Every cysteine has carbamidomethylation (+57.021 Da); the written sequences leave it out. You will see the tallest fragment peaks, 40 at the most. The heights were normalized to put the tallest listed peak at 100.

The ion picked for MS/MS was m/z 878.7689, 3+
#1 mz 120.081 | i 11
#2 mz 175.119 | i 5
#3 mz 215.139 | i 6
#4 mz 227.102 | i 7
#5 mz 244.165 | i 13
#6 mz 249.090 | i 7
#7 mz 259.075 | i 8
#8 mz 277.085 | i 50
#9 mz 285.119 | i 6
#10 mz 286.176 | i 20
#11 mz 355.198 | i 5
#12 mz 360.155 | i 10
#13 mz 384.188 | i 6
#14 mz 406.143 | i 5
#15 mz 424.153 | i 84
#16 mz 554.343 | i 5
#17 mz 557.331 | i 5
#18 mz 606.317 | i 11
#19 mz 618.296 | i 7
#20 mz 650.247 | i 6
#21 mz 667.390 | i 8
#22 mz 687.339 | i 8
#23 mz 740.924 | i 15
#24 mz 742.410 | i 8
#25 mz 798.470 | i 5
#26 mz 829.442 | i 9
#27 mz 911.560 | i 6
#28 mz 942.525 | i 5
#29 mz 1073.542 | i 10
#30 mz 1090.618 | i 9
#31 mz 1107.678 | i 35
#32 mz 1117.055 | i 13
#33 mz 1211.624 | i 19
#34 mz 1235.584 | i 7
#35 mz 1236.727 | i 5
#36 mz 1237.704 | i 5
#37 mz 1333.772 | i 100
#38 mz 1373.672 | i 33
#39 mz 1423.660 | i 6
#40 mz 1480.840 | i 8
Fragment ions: y1 at 175.12; y6 at 742.41; y7 at 829.44; y8 at 942.53; y11 at 1211.62; y11^2 at 606.32; y20^2 at 1073.54; y21^2 at 1117.06; b15 at 1423.66; b4-18 at 285.12; b5-18 at 384.19
Proposed peptide: GGTSVSPSSTNLALEPGDISPEDLIR and a sodium ion in place of a proton (+21.982 Da), position not fixed by the fragments
Chance of being right: 0.40
Lower-ranked matches: nothing close

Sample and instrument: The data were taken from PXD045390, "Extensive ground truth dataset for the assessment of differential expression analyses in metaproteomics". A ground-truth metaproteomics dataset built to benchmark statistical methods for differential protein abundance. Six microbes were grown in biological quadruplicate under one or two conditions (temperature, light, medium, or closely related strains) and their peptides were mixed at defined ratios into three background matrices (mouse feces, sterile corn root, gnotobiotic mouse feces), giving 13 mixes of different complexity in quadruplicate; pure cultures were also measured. Digestion of the proteins employed trypsin. Spectra were recorded on Orbitrap Exploris 480 using HCD fragmentation.